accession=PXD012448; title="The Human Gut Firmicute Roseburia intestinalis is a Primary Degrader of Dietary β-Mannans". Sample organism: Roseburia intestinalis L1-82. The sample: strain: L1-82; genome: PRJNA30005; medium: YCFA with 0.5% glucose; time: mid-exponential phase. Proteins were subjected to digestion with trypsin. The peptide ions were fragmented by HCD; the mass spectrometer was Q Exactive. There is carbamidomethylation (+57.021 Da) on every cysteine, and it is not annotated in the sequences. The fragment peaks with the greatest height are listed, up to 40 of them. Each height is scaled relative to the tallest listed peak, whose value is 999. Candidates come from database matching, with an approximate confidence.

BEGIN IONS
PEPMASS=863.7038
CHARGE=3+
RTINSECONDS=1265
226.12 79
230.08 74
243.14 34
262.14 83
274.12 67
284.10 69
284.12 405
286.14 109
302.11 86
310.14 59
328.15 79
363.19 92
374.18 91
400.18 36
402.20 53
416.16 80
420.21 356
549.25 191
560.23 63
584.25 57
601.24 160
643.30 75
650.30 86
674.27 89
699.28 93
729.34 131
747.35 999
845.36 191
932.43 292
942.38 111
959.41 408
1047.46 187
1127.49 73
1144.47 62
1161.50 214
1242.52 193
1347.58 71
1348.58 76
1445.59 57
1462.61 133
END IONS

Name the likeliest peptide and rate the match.
* DGLNKDSDNPADWNDGQPTEGTDK - 99%

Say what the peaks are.
226.12 (internal QP), 230.08 (internal DN), 243.14 (internal NK), 262.14 (y2), 274.12 (internal DW-CO), 284.12 (internal PAD), 286.14 (b3), 302.11 (internal DW), 310.14 (internal PTE-H2O), 328.15 (internal PTE), 363.19 (y3), 374.18 (y7++), 400.18 (b4), 402.20 (y4-H2O), 416.16 (internal DWN), 420.21 (y4), 549.25 (y5), 584.25 (internal PADWN), 601.24 (internal PTEGTD), 643.30 (b6), 650.30 (y6), 699.28 (internal PADWND), 729.34 (y7-H2O), 747.35 (y7), 845.36 (b8), 932.43 (y9), 942.38 (b9-NH3), 959.41 (b9), 1047.46 (y10), 1127.49 (b11), 1144.47 (y11-NH3), 1161.50 (y11), 1242.52 (b12), 1347.58 (y12), 1348.58 (y12 isotope), 1445.59 (y13-NH3), 1462.61 (y13)